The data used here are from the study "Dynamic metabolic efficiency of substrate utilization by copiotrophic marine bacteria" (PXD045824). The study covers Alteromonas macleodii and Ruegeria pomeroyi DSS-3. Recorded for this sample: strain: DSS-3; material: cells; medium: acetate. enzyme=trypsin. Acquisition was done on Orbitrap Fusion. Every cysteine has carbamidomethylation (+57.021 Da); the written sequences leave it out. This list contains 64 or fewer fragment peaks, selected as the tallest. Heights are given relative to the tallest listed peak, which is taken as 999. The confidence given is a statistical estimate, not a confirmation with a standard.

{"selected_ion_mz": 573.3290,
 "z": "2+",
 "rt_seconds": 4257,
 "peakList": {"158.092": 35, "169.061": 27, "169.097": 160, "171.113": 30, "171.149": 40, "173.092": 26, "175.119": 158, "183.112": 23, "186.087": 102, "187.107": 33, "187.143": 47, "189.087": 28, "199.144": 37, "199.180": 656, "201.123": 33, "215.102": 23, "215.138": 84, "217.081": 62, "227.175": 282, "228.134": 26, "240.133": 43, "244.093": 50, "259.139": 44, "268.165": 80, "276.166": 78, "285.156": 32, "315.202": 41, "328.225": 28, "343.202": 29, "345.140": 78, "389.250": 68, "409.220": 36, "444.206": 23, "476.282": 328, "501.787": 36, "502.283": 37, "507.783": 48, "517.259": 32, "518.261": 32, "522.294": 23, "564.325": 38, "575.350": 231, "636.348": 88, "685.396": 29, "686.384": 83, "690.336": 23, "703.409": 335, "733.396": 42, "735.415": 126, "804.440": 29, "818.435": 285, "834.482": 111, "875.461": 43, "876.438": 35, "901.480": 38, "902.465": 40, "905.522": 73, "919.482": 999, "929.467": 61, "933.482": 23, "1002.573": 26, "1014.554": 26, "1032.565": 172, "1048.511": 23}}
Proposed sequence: ILTDQVSLTR
Estimated confidence: 0.99
Alternative assignments: none in contention
Elemental formula: C49H88N14O17; Error: -1.5 ppm; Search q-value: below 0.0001; Species: Ruegeria pomeroyi; Residues whose order the peaks leave open: none
Peaks accounted for: 919.482 = y8; 199.180 = a2; 703.409 = y6; 476.282 = y4; 818.435 = y7; 227.175 = b2; 575.350 = y5; 1032.565 = y9; 169.097 = int(VS-18); 175.119 = y1; 215.138 = int(LT); 686.384 = y6-17; 276.166 = y2; 345.140 = int(TDQ); 389.250 = y3; 217.081 = int(TD); 244.093 = int(DQ); 507.783 = y9-18(2+); 187.143 = int(LT-28); 259.139 = y2-17; 901.480 = y8-18; 564.325 = p-18(2+); 158.092 = y1-17; 187.107 = int(VS); 201.123 = int(SL); 685.396 = y6-18; 343.202 = y6-18(2+); 189.087 = int(TD-28); 328.225 = b3; 228.134 = int(QV); 1014.554 = y9-18; 444.206 = int(TDQV); 183.112 = int(SL-18)
Another precursor seems to contribute: AAPAVVNIYAR/2 at m/z 572.83, with 240.133 = b3; 409.220 = y3; 636.348 = y5; 735.415 = y6; 834.482 = y7; 905.522 = y8; 1002.573 = y9